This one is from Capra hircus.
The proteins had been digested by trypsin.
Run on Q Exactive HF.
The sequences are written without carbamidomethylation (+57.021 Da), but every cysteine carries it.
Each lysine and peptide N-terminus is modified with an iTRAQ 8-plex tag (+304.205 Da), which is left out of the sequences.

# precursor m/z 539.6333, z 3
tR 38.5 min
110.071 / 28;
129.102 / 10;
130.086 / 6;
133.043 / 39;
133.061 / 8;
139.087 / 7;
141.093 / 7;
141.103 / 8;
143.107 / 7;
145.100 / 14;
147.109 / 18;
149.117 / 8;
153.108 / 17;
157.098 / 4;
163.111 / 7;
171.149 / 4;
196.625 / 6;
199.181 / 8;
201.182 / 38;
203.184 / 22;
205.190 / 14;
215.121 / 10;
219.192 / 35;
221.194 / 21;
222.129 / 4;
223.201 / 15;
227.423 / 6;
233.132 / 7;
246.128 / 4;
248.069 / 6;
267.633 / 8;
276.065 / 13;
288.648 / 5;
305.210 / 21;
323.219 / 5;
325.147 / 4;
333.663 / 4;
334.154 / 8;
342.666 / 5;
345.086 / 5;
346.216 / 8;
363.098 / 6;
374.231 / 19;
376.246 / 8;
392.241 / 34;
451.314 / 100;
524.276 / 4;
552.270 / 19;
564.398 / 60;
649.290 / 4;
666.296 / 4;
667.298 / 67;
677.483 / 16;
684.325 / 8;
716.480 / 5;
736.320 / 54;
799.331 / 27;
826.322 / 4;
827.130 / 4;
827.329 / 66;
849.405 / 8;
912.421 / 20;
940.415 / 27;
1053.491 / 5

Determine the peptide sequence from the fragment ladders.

The precursor ion (m/z 539.6333, charge 3+) has a neutral mass of 1615.878 Da.

Reading from the C-terminal end, the y series starts at water plus a proton (19.018):
y1 451.314: +432.296 = K(+304.21)
y2 564.398: +113.084 = L/I
y3 677.483: +113.085 = L/I
From the last y ion to the intact peptide (MH+): 939.40 = an unresolved gap

b fragments, read from the N-terminus, starting with one proton (1.007):
b1 392.241: +391.234 = S with the terminal +304.21
b2 552.270: +160.029 = C(+57.02)
b3 667.298: +115.028 = maybe D
b4 827.329: +160.031 = C(+57.02)
b5 940.415: +113.086 = L/I
b6 1053.491: +113.076 = L/I
Step from the last b ion to MH+ less water: 545.38 = perhaps K(+304.21) + L/I (order unknown)

These singly charged ions give only part of the sequence: SC[115.028 Da]CLLLK. L stands for leucine or isoleucine, which have the same mass.

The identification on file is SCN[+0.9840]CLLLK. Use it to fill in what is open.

Gap 115.028 -> N[+0.9840] (115.027)
The peptide's calculated mass is 1615.889 Da.

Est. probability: 99%
Explained peaks:
133.043 → imm. C(cam)
305.210 → cleaved tag
392.241 → b1
451.314 → y1
524.276 → a2
552.270 → b2
564.398 → y2
649.290 → b3-H2O
667.298 → b3
677.483 → y3
799.331 → a4
827.329 → b4
912.421 → a5
940.415 → b5
1053.491 → b6